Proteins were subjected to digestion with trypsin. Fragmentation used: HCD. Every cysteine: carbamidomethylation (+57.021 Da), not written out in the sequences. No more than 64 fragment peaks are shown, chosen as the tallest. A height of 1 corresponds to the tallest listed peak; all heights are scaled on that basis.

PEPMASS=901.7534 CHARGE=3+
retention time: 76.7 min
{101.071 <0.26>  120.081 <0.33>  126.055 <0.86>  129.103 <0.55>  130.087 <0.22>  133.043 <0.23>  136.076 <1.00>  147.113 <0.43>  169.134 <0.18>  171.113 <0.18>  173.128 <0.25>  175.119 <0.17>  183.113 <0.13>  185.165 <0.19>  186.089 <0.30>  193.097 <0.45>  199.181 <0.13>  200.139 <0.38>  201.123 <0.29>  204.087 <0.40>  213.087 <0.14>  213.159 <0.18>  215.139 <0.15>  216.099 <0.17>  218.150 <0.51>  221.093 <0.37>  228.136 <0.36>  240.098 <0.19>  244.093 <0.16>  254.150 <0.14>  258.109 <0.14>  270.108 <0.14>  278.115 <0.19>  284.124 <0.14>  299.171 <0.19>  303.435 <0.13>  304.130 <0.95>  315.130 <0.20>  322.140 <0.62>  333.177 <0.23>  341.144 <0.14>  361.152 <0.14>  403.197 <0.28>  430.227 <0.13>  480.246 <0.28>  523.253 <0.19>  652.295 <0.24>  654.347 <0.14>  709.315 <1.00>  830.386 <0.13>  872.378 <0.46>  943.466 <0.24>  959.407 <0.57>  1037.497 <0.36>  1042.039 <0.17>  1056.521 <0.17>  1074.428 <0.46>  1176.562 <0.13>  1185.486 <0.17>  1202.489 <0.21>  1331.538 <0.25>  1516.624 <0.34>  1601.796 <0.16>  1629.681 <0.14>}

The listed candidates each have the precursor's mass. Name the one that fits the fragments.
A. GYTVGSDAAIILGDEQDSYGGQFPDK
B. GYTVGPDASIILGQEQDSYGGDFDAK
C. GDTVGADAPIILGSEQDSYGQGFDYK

Candidate B.

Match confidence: very strong
Annotated peaks: Imm-Q at 101.071, Imm-F at 120.081, y1-H2O at 129.103, y1-NH3 at 130.087, Imm-Y at 136.076, y1 at 147.113, int. LG at 171.113, int. GQ at 186.089, a2 at 193.097, y2-H2O at 200.139, y2-NH3 at 201.123, int. PD at 213.087, int. QD-CO at 216.099, y2 at 218.150, b2 at 221.093, int. QE-H2O at 240.098, int. QD at 244.093, int. VGP at 254.150, int. QE at 258.109, int. GPD at 270.108, int. YGG at 278.115, int. PDA at 284.124, int. LGQ at 299.171, b3-H2O at 304.130, int. GQE at 315.130, b3 at 322.140, y3 at 333.177, int. GPDA at 341.144, b4-H2O at 403.197, y4 at 480.246, y6 at 652.295, y7 at 709.315, y8 at 872.378, b10-H2O at 943.466, y9 at 959.407, b11-H2O at 1056.521, y10 at 1074.428, y11-NH3 at 1185.486, y11 at 1202.489, y12 at 1331.538, y14 at 1516.624, y15 at 1629.681